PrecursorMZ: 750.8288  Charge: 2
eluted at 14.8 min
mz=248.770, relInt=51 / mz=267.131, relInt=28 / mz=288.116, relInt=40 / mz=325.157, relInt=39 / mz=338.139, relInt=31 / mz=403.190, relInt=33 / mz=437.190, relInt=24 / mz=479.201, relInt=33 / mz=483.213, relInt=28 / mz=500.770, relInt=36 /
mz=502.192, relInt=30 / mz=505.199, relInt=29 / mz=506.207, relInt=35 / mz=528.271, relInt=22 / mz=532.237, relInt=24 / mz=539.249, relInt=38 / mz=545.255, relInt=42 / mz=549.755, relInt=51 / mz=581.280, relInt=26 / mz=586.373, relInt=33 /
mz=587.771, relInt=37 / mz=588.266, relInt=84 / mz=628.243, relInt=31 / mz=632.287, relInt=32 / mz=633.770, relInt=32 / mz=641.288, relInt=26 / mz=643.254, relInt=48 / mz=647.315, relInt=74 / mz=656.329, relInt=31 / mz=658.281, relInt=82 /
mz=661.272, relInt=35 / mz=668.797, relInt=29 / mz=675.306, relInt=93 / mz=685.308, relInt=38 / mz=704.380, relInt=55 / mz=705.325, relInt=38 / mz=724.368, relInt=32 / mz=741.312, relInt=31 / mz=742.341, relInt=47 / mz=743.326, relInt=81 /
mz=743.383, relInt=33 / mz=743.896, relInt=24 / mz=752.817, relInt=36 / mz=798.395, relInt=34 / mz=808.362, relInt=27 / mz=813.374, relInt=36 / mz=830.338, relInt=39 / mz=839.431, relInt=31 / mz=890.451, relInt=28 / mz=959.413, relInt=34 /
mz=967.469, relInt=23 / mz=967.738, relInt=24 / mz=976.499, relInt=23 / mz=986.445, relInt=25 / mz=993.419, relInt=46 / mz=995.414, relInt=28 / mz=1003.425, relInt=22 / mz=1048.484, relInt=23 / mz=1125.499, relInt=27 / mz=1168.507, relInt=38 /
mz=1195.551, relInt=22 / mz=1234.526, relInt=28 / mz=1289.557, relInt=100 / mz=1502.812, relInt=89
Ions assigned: y2 = 267.131; b5 = 505.199; a7 = 647.315; b7-NH3 = 658.281; b7 = 675.306; b10-H2O = 959.413; b11 = 1048.484; y12 = 1168.507; b13 = 1234.526
Match: NAFGDGLSQSAEGTF
Probability: 0.70
Could also be: something unlisted (prob. 0.30)
Observed mass: 1499.643 Da

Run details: The protease here was trypsin. Note that the data were acquired on timsTOF Pro with CID fragmentation.